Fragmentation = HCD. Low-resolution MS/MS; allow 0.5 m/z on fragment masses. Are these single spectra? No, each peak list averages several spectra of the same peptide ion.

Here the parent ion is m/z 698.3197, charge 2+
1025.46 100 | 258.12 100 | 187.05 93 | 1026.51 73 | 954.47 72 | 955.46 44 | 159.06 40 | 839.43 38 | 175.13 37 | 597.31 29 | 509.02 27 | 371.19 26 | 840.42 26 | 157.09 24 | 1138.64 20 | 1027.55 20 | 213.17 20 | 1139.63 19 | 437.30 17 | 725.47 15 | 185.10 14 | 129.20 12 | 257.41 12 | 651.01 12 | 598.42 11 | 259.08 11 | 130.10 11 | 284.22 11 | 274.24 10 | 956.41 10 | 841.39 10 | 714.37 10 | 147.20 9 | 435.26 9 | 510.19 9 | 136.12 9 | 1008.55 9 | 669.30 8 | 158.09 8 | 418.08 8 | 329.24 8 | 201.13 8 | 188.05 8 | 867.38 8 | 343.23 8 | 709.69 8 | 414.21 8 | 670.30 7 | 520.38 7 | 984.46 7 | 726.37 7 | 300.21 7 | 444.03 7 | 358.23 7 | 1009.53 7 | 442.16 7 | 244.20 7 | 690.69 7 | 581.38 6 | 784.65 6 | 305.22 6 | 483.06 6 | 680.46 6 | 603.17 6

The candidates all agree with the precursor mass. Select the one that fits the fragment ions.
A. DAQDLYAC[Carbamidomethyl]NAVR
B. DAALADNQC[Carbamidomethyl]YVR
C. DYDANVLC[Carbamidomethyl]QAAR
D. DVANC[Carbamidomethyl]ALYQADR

Candidate B.

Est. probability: 99%
Annotation: 136.12 -> Y immonium | 157.09 -> y1-H2O | 159.06 -> a2 | 175.13 -> y1 | 187.05 -> b2 | 258.12 -> b3 | 274.24 -> y2 | 343.23 -> a4 | 371.19 -> b4 | 414.21 -> a5 | 437.30 -> y3 | 442.16 -> b5 | 597.31 -> y4 | 598.42 -> y4 M+1 | 725.47 -> y5 | 726.37 -> y5 M+1 | 839.43 -> y6 | 840.42 -> y6 M+1 | 954.47 -> y7 | 955.46 -> y7 M+1 | 1025.46 -> y8 | 1026.51 -> y8 M+1 | 1138.64 -> y9